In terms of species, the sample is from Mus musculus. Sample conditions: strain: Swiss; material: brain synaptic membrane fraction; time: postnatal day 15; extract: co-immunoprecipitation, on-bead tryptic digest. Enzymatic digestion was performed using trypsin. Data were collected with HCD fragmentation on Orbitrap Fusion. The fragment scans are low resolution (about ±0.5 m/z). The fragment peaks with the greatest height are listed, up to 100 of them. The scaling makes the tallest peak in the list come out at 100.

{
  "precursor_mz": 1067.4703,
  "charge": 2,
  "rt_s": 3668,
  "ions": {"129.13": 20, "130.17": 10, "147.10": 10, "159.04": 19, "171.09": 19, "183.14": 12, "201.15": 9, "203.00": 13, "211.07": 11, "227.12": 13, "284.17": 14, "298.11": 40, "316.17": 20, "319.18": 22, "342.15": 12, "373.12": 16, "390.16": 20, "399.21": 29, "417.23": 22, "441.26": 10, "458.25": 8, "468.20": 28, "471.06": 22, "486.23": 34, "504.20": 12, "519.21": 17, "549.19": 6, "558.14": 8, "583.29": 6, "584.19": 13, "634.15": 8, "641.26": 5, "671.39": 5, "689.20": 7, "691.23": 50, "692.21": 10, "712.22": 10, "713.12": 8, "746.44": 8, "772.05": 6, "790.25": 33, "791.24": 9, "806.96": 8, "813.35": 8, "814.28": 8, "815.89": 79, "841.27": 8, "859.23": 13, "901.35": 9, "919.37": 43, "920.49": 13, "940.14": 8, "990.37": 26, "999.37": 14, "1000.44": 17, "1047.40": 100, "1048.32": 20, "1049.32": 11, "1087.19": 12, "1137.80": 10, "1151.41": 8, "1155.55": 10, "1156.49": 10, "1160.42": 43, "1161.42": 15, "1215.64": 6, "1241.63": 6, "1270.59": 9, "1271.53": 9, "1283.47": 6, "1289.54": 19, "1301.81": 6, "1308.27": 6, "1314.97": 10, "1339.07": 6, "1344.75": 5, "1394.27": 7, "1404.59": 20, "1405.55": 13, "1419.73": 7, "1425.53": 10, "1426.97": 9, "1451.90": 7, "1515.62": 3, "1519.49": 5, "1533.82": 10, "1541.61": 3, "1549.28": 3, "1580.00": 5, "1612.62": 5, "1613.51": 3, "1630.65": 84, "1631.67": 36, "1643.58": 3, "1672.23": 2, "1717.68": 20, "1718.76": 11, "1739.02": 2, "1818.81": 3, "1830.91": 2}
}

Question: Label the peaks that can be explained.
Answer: 147.10 y1, 319.18 y3, 390.16 y4, 519.21 y5, 634.15 y6, 691.23 y7, 790.25 y8, 919.37 y9, 990.37 y10, 1047.40 y11, 1160.42 y12, 1289.54 y13, 1404.59 y14, 1630.65 y16, 815.89 y16(2+), 1717.68 y17, 859.23 y17(2+), 1818.81 y18, 203.00 b2, 316.17 b3, 417.23 b4, 504.20 b5, 1215.64 b12, 129.13 y1-H2O, 373.12 y4-NH3, 901.35 y9-H2O, 1515.62 y15-H2O, 1612.62 y16-H2O, 806.96 y16-H2O(2+), 298.11 b3-H2O, 399.21 b4-H2O, 486.23 b5-H2O, 583.29 b6-H2O, 584.19 b6-NH3, 712.22 b7-H2O, 1425.53 b14-H2O, 692.21 y7+i, 791.24 y8+i, 920.49 y9+i, 1048.32 y11+i, 1161.42 y12+i, 1405.55 y14+i, 1613.51 y16-H2O+i, 1631.67 y16+i, 1718.76 y17+i

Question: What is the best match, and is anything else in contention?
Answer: {"DSLTSPEDELGAEVGDEAGDK": "very strong, 99%"}